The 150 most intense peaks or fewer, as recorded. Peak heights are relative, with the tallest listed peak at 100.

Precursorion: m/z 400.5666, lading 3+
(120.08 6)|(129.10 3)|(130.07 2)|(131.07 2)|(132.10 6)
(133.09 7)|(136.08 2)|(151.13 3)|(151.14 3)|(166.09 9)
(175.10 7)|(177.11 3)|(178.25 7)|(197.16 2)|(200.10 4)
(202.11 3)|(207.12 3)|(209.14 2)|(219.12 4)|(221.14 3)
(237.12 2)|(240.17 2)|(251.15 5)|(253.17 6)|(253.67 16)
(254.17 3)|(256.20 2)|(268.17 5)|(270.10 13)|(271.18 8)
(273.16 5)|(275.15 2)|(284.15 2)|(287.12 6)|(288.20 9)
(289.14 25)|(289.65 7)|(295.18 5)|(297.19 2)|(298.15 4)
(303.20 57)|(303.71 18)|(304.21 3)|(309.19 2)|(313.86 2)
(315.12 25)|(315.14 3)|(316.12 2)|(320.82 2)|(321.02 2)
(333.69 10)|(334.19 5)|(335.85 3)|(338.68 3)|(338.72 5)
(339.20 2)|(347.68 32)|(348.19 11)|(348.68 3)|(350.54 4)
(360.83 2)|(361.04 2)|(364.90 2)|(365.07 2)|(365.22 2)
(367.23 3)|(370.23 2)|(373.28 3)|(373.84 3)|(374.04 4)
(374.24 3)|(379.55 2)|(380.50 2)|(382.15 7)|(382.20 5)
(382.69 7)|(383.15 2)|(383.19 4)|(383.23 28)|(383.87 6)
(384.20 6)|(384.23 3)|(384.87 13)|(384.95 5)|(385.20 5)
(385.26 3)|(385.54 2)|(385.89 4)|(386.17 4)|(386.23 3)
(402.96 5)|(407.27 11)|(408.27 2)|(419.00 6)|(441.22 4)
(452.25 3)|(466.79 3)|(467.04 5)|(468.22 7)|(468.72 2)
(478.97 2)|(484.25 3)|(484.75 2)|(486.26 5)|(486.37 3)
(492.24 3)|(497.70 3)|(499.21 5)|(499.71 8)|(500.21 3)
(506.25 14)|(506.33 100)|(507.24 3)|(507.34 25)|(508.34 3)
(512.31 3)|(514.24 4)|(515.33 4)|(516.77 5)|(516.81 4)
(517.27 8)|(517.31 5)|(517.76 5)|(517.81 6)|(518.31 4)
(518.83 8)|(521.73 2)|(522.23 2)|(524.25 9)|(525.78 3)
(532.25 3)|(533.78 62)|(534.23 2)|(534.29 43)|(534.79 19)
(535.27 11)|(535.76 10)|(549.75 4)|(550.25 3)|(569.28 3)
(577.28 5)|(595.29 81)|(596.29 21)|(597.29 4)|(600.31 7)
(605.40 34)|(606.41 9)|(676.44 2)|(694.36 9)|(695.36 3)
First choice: KYMTAVVKLF
Estimated confidence: firm
Could also be: -
Modified residues: none
Error: -0.4 ppm
Bonds covered: 5 of 9
Protein match: Cytochrome b-245 light chain (CYBA, P13498)
Protein positions: 71-80
Organism: Homo sapiens
Measured neutral mass: 1198.678 Da
Order not fixed by the main ion series: K1-T4, K8-L9
Labelled peaks: 120.08 -> imm. F, 136.08 -> imm. Y, 166.09 -> y1, 253.67 -> y4(2+), 254.17 -> y4(2+) 13C, 289.14 -> b5-H2O(2+), 289.65 -> b5-H2O(2+) 13C, 298.15 -> b5(2+), 303.20 -> y5(2+), 303.71 -> y5(2+) 13C, 304.21 -> y5(2+) 13C2, 338.68 -> b6-H2O(2+), 338.72 -> y6(2+), 347.68 -> b6(2+), 348.19 -> b6(2+) 13C, 407.27 -> y3, 408.27 -> y3 13C, 506.25 -> b4-H2O, 506.33 -> y4, 507.24 -> b4-H2O 13C, 507.34 -> y4 13C, 508.34 -> y4 13C2, 517.81 -> b9(2+), 518.31 -> b9(2+) 13C, 524.25 -> b4, 577.28 -> b5-H2O, 595.29 -> b5, 596.29 -> b5 13C, 597.29 -> b5 13C2, 605.40 -> y5, 606.41 -> y5 13C, 676.44 -> y6, 694.36 -> b6, 695.36 -> b6 13C

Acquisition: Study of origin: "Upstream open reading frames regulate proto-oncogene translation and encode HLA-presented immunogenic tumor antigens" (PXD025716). The sample was prepared from Homo sapiens. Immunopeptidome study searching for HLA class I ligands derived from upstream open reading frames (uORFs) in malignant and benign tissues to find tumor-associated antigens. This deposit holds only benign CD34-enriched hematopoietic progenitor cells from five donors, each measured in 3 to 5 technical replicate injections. Sample conditions: material: CD34-enriched hematopoietic progenitor cells from mobilized blood; clinical group: benign (no hematological malignancy); extract: HLA class I peptides (W6/32 immunoaffinity); method: nano-LC-MS/MS, Orbitrap Fusion Lumos, CID, positive. Undigested sample; no protease applied. How were the ions fragmented? By CID.